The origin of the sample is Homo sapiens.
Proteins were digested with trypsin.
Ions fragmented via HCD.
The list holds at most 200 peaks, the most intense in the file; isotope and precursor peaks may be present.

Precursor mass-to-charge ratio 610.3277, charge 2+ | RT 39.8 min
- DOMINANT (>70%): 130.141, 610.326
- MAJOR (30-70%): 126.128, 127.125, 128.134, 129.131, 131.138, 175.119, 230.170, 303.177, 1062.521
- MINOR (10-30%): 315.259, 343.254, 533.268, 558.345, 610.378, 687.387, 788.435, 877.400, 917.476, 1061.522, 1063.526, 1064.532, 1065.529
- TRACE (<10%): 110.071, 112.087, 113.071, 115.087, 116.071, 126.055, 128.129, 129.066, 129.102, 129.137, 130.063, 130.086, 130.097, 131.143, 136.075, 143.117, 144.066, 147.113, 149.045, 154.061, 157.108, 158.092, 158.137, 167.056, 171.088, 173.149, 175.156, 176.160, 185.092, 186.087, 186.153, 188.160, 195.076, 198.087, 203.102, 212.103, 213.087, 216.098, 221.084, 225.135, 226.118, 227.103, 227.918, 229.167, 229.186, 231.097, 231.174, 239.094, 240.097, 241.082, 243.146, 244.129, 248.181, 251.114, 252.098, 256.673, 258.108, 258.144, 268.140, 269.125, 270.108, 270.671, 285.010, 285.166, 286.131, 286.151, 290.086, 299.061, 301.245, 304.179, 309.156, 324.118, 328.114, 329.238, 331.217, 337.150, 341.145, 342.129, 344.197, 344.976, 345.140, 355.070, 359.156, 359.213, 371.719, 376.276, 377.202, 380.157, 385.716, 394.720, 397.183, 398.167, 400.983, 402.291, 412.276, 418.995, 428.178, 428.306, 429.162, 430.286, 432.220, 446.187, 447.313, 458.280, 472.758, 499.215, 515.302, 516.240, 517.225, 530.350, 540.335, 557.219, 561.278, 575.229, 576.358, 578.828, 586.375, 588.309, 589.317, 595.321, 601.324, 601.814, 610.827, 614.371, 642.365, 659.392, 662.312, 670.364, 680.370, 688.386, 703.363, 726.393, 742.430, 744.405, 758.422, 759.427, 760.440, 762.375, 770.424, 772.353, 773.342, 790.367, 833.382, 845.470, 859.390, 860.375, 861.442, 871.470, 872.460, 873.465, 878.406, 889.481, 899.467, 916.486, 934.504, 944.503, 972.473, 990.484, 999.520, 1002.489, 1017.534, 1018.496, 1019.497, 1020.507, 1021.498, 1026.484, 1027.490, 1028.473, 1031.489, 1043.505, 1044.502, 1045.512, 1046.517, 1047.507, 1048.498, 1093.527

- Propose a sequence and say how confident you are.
  (tmt)-ISQETEQR, probability 0.99

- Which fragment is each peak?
  imm(R-NH3) at 112.087; reporter at 126.128; reporter at 127.125; reporter at 128.129; reporter at 128.134; reporter at 129.131; reporter at 129.137; reporter at 130.141; reporter at 131.138; reporter at 131.143; y1-H2O at 157.108; y1-NH3 at 158.092; y1 at 175.119; internal SQ-H2O at 198.087; internal ET-CO at 203.102; internal ET-H2O at 213.087; internal SQ at 216.098; cleaved tag at 230.170; internal ET at 231.097; cleaved tag iso1 at 231.174; internal QE-H2O at 240.097; internal QE at 258.108; y2-H2O at 285.166; y2-NH3 at 286.151; y2 at 303.177; y2 iso1 at 304.179; a1 at 315.259; internal QET-H2O at 341.145; b1 at 343.254; internal SQE at 345.140; internal QET at 359.156; a2 at 402.291; b2-H2O at 412.276; b2 at 430.286; y3 at 432.220; internal SQET at 446.187; y4-NH3 at 516.240; a3 at 530.350; y4 at 533.268; b3-H2O at 540.335; b3 at 558.345; parent-H2O++ at 601.324; parent-NH3++ at 601.814; parent++ at 610.326; parent++ iso1 at 610.827; a4 at 659.392; y5 at 662.312; b4-NH3 at 670.364; b4 at 687.387; b4 iso1 at 688.386; a5 at 760.440; b5-H2O at 770.424; y6-H2O at 772.353; y6-NH3 at 773.342; b5 at 788.435; y6 at 790.367; y7-H2O at 859.390; y7-NH3 at 860.375; y7 at 877.400; y7 iso1 at 878.406; a6 at 889.481; b6-H2O at 899.467; b6 at 917.476

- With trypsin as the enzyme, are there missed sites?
  The peptide contains none.

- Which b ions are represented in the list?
  b1, b2, b3, b4, b5 and b6.

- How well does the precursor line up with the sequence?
  m/z (calc) = 610.3276; error = +0.1 ppm.

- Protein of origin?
  Kinesin-like protein KIF11 (KIF11, P52732), residues 811 to 818.